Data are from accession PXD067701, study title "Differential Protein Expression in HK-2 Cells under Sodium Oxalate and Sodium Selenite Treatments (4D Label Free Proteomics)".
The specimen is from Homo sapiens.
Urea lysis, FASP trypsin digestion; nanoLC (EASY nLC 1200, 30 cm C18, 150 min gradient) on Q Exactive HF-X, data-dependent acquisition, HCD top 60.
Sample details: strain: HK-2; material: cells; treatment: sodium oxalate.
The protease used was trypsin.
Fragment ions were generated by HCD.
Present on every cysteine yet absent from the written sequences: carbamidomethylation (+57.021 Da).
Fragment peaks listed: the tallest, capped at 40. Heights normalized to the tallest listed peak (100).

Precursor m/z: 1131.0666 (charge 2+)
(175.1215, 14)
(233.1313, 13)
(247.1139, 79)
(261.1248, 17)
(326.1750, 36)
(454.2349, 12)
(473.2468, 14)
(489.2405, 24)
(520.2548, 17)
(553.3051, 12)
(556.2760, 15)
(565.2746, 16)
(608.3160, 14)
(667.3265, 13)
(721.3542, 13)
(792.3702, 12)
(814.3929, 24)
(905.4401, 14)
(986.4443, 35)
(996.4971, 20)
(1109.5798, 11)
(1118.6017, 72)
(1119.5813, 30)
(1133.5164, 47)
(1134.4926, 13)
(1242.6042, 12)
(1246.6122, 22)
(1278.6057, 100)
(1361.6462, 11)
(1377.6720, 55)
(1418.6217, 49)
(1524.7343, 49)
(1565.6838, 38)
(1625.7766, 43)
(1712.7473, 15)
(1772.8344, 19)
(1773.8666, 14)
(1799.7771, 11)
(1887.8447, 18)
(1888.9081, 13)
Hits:
  YPLDFTFVCPTEIIAFGDR, 0.99
PTMs: only the fixed ones
Monoisotopic mass: 2260.0874 Da
Precursor mass error: +13.8 ppm
Explained intensity: 41%
Cleavages seen: 9 of 18
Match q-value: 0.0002
From protein: Peroxiredoxin-4 (PRDX4, Q13162)
Protein positions: 116-134
Organism: Homo sapiens
Measured neutral mass: 2260.119 Da
Cleavage: one end was not made by the enzyme
Order not shown by the fragments: Y1-P2, L3-D4, P10-I14, A15-D18
Interpreted peaks: 175.1215 (y1) | 233.1313 (a2) | 261.1248 (b2) | 489.2405 (b4) | 565.2746 (y5) | 721.3542 (internal-PLDFTF) | 1118.6017 (y10) | 1278.6057 (y11) | 1377.6720 (y12) | 1524.7343 (y13) | 1625.7766 (y14) | 1772.8344 (y15)